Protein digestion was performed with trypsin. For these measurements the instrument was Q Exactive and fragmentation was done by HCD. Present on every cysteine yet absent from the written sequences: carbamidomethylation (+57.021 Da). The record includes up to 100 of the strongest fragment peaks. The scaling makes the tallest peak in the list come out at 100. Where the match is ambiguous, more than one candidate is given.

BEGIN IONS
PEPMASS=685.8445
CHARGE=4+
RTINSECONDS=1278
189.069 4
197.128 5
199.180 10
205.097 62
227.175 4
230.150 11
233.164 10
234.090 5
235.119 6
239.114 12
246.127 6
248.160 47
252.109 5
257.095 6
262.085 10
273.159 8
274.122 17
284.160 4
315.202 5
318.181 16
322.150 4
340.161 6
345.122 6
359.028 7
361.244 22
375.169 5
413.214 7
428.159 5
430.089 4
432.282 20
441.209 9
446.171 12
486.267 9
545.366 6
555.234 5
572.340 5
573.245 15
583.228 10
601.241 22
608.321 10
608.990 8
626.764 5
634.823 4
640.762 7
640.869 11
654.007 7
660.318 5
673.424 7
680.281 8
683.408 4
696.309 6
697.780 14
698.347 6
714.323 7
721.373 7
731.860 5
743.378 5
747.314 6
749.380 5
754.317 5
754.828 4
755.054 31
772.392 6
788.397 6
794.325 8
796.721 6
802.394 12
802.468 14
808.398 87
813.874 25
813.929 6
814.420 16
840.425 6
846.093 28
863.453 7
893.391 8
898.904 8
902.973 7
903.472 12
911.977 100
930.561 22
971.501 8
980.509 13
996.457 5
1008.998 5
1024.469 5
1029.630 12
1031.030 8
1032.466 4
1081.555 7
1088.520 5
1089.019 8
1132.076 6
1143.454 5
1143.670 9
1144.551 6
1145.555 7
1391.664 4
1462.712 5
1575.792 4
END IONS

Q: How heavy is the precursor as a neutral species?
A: A neutral mass of 2739.349 Da follows from (m/z − 1.00728) × 4.

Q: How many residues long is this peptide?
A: Number of residues: 24.

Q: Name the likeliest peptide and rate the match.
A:
1. GFICTTTHPVGCEHNVKEQIALTK | very high

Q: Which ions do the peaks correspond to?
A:
y2	248.16
y3	361.24
y4	432.28
y5	545.37
y6	673.42
y7	802.47
y8	930.56
y9	1029.63
y10	1143.67
y10^2+	572.34
y11^2+	640.87
y15^2+	863.45
y16^2+	911.98
y16^3+	608.32
y17^2+	980.51
y17^3+	654.01
y18^2+	1031.03
y19^2+	1081.56
y19^3+	721.37
y20^2+	1132.08
y20^3+	755.05
y21^3+	808.40
y22^3+	846.09
y22^4+	634.82
b2	205.10
b3	318.18
y2-H2O	230.15
y16-H2O^2+	902.97
y16-NH3^2+	903.47
y17-H2O^2+	971.50
PV internal	197.13
CT-CO internal	234.09
HP internal	235.12
TH internal	239.11
IC-CO internal	246.13
HN internal	252.11
CT internal	262.09
IC internal	274.12
TTH-H2O internal	322.15
TTH internal	340.16
ICT internal	375.17
TTTH internal	441.21
VGCE internal	446.17
PVGCEH internal	680.28